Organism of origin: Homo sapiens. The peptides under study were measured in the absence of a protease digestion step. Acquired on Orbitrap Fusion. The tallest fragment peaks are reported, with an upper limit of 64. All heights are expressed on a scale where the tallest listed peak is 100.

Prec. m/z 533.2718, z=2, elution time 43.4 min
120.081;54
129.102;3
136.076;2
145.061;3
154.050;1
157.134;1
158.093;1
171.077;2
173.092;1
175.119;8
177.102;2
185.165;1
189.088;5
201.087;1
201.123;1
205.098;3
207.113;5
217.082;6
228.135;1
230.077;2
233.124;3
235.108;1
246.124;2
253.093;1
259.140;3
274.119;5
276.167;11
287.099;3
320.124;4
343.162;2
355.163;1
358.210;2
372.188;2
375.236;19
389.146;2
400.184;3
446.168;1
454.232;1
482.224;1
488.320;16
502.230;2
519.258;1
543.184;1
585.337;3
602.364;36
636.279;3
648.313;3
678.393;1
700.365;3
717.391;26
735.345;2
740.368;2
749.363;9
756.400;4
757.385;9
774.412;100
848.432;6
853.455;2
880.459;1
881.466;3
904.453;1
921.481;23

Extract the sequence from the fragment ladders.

Precursor at m/z 533.2718 and 2+, hence neutral mass 1064.529 Da.

With water plus a proton (19.018) as the starting point, the y ladder from the C-terminus reads:
y1 175.119: +156.101 = R
y2 276.167: +101.048 = T
y3 375.236: +99.069 = V
y4 488.320: +113.084 = L/I
y5 602.364: +114.044 = N
y6 717.391: +115.027 = D
y7 774.412: +57.021 = G
y8 921.481: +147.069 = F
Beyond the last y ion, up to the whole peptide (MH+): 144.06 = a gap consistent with G + S

From these steps alone: <gap 144.06>FGDNLVTR. Mass does not tell L from I, so L stands for either.

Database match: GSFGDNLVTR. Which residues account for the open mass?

- GS: calculated 144.053, observed 144.06
The whole peptide comes to 1064.525 Da, against 1064.529 measured.

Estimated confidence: 99%
Assignments:
m/z 120.081: immonium F
m/z 145.061: b2
m/z 158.093: y1-NH3
m/z 175.119: y1
m/z 177.102: int FG-CO
m/z 201.123: int VT
m/z 205.098: int FG
m/z 207.113: int SF-CO
m/z 228.135: int NL
m/z 230.077: int DN
m/z 235.108: int SF
m/z 259.140: y2-NH3
m/z 274.119: b3-H2O
m/z 276.167: y2
m/z 287.099: int GDN
m/z 320.124: int FGD
m/z 343.162: int DNL
m/z 358.210: y3-NH3
m/z 375.236: y3
m/z 400.184: int GDNL
m/z 446.168: b5-H2O
m/z 488.320: y4
m/z 585.337: y5-NH3
m/z 602.364: y5
m/z 700.365: y6-NH3
m/z 717.391: y6
m/z 756.400: y7-H2O
m/z 757.385: y7-NH3
m/z 774.412: y7
m/z 904.453: y8-NH3
m/z 921.481: y8